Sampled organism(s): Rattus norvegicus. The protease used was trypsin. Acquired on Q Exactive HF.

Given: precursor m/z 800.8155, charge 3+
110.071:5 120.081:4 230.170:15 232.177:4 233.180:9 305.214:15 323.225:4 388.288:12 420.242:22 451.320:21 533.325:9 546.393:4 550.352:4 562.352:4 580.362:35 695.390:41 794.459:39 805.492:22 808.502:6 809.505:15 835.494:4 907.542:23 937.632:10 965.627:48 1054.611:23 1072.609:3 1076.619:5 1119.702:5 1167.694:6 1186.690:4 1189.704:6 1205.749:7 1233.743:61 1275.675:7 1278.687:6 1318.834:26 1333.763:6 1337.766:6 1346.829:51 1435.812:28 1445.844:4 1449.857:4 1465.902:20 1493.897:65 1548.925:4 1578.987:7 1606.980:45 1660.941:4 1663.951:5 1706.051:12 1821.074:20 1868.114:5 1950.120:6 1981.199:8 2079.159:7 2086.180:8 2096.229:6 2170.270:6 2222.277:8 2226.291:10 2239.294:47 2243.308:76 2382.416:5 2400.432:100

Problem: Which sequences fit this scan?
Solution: (+304.21)-DLK(+304.21)PGNIFLVDEK(+304.21)
Match confidence: 99%
Runners-up: none

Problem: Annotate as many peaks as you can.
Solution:
120.081 → immonium F
305.214 → cleaved tag
420.242 → b1
451.320 → y1
533.325 → b2
546.393 → int. LK(+304.21)
562.352 → y2-18
580.362 → y2
695.390 → y3
794.459 → y4
907.542 → y5
937.632 → a3
965.627 → b3
1054.611 → y6
1119.702 → b5
1167.694 → y7
1205.749 → a6
1233.743 → b6
1318.834 → a7
1346.829 → b7
1435.812 → y10
1465.902 → a8
1493.897 → b8
1578.987 → a9
1606.980 → b9
1706.051 → b10
1821.074 → b11
1868.114 → y11
1950.120 → b12
1981.199 → y12
2400.432 → precursor